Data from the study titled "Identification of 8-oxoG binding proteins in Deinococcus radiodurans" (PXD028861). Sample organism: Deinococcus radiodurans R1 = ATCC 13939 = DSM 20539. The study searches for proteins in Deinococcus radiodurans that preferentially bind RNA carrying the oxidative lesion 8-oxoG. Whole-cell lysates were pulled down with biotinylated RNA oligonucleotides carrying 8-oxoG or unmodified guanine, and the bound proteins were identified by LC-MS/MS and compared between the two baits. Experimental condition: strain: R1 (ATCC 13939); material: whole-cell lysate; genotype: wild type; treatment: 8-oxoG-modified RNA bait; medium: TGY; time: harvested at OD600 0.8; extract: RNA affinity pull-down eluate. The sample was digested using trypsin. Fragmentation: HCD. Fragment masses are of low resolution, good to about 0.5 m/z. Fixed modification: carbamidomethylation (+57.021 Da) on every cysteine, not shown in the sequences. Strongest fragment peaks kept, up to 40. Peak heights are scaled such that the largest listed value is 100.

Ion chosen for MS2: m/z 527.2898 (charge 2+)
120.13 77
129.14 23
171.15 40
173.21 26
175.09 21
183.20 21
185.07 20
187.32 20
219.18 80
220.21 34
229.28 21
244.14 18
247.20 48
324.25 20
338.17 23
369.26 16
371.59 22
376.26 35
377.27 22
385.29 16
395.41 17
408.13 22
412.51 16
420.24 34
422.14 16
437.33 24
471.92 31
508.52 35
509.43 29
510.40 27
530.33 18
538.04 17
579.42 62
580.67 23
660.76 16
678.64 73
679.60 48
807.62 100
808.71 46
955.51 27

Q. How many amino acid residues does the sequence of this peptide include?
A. Peptide length = 9 residues.

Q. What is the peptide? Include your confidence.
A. VFEVAAVYR
Confidence: high

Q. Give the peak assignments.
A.
807.62: y7
219.18: a2
120.13: imm(F)
678.64: y6
579.42: y5
247.20: b2
808.71: y7 isotope
376.26: b3
508.52: y4
437.33: y3
338.17: y2
175.09: y1
229.28: b2-H2O
395.41: y7-H2O^2